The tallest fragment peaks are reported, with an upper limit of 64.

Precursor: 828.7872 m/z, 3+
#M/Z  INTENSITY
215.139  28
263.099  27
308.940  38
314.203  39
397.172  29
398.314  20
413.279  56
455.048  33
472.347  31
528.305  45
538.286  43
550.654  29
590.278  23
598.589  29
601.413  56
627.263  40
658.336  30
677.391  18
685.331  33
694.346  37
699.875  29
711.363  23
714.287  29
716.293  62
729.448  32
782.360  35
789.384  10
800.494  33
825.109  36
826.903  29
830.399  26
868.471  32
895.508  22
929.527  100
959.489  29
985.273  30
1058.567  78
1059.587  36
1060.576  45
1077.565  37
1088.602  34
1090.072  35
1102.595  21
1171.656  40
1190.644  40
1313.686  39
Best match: TVLVDWMANLGLIEEAEQLLVK, probability 0.90
PTMs: none; Molecular formula: C113H186N26O34S; Precursor mass error: +2.1 ppm; Share of listed intensity explained: 32%; Backbone bonds with an ion: 9 of 21; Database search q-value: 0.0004; Neutral mass: 2483.340 Da; Cleavage: one end was not made by the enzyme; Order not fixed by the main ion series: T1-L3, W6-L12, E17-Q18, L19-K22
Peaks accounted for:
  929.527 y8
  1058.567 y9
  413.279 b4
  528.305 b5
  1171.656 y10
  314.203 b3
  1313.686 b12
  1077.565 y19-NH3++
  800.494 y7
  729.448 y6
  472.347 y4

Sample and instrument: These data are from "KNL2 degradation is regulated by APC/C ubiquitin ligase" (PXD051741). The material is from Arabidopsis thaliana. Experimental condition: extract: IgG bead affinity purification, in-gel tryptic digest. Digestion protease: trypsin. MS/MS acquired on maXis.